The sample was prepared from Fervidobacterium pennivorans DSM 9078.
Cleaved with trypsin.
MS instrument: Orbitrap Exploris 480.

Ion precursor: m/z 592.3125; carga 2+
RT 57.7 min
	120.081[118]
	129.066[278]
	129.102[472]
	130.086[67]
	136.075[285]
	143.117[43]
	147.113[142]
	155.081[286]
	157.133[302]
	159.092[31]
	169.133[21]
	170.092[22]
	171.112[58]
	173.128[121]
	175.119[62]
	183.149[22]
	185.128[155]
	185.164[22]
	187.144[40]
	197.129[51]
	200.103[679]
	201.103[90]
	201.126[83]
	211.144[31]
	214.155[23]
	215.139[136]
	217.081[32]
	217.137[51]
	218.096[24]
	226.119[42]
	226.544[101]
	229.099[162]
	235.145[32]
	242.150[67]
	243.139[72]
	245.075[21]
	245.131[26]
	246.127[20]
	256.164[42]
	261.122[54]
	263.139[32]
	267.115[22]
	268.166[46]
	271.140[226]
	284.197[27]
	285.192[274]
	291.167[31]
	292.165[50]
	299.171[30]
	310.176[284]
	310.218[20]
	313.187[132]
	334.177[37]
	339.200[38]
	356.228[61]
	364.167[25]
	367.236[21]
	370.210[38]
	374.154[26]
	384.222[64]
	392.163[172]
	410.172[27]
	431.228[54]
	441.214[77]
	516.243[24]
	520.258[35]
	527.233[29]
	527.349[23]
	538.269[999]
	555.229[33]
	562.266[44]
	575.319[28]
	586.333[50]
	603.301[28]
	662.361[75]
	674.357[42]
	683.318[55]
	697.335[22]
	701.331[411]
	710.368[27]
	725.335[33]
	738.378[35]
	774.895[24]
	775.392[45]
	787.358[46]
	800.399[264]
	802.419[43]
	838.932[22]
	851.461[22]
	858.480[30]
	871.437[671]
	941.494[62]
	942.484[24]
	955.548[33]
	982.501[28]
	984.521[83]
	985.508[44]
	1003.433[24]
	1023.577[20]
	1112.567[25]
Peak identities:
147.113  y1 +K
310.176  y2 +Y
441.214  y3 +M
538.269  y4 +P
701.331  y5 +Y
800.399  y6 +V
871.437  y7 +A
984.521  y8 +I
129.066  b2 +AG
200.103  b3 +A
313.187  b4 +I
384.222  b5 +A
129.102  y1-18
130.086  y1-17
292.165  y2-18
520.258  y4-18
285.192  a4
356.228  a5
143.117  int(AV-28)
157.133  int(AI-28)
171.112  int(AV)
185.128  int(AI)
201.103  int(PM-28)
229.099  int(PM)
235.145  int(VY-28)
242.150  int(GAI)
256.164  int(AIA)
261.122  int(YP)
263.139  int(VY)
284.197  int(IAV)
334.177  int(AVY)
392.163  int(YPM)
431.228  int(AVYP)
555.229  int(YPMY)
136.075  immonium Y
What it could be: {"AGAIAVYPMYK": 0.99}
Formula: C56H86N12O14S
Protein: Probable 2,3-bisphosphoglycerate-independent phosphoglycerate mutase (apgM, H9UC07)
Taxon: Fervidobacterium pennivorans
Observed mass: 1182.610 Da